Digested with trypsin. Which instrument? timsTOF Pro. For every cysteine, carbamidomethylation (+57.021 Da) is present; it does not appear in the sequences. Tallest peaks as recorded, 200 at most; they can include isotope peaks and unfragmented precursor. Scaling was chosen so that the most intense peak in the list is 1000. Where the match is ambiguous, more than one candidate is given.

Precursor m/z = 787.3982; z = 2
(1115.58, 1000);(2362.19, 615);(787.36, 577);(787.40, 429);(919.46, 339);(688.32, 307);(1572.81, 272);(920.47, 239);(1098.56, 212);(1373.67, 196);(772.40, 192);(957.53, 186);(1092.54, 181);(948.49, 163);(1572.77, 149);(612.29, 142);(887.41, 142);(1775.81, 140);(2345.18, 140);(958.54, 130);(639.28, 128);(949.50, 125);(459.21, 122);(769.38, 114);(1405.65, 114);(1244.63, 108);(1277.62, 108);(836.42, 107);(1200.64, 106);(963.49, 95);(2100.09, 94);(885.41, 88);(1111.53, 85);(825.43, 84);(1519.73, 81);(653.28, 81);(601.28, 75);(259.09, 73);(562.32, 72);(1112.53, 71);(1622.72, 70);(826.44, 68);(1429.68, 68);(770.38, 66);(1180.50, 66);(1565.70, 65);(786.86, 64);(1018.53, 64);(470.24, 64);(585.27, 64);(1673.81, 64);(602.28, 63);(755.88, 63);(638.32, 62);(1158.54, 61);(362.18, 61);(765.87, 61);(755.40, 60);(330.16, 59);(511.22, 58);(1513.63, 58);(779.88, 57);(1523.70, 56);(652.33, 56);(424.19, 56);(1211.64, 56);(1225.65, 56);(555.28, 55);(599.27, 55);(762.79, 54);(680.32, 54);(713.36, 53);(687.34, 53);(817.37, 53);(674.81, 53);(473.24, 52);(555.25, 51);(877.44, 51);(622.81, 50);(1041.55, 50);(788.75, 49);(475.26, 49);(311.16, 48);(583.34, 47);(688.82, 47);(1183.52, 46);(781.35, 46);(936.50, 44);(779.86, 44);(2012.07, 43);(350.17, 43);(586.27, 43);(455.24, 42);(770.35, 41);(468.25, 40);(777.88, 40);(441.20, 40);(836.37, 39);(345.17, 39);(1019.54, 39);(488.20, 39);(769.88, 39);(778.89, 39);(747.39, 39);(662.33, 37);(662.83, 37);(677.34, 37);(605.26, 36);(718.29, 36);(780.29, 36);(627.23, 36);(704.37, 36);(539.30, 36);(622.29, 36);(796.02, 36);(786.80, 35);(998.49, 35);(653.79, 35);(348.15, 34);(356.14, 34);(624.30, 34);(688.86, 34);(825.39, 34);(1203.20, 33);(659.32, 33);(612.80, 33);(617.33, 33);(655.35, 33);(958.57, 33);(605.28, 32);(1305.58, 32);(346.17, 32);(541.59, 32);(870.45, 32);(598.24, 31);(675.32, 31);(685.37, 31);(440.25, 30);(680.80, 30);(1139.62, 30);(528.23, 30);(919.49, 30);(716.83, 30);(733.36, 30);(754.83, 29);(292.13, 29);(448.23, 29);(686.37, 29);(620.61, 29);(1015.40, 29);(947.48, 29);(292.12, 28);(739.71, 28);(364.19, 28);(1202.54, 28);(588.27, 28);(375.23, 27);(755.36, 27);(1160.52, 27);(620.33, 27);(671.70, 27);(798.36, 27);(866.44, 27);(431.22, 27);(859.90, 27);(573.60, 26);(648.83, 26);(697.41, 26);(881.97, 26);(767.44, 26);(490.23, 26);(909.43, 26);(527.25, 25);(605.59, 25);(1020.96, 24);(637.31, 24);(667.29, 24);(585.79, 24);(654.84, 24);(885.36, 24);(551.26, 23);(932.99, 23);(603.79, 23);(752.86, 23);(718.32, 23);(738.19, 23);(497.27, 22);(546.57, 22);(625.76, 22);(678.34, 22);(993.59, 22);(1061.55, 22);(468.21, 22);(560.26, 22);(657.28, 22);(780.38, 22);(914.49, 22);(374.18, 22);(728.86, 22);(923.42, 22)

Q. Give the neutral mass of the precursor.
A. Computed: 1572.782 Da. Method: (m/z − 1.00728) × 2.

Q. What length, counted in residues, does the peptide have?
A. It contains 13 residues.

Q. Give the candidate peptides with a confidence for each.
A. TVEEPVFSFYLSR [almost certain]

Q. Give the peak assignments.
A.
375.23 → y3
685.37 → y5
772.40 → y6
919.46 → y7
1018.53 → y8
1115.58 → y9
1244.63 → y10
622.81 → y10++
1373.67 → y11
687.34 → y11++
330.16 → b3
459.21 → b4
755.36 → y6-NH3
1098.56 → y9-NH3
441.20 → b4-H2O
637.31 → b6-H2O
778.89 → parent-NH3++
920.47 → y7 iso1
1019.54 → y8 iso1

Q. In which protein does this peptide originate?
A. Nothepsin (nots, A0A8C9Z5Q9, Sander lucioperca), residues 215 to 227.

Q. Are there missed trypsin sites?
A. Missed sites: 0.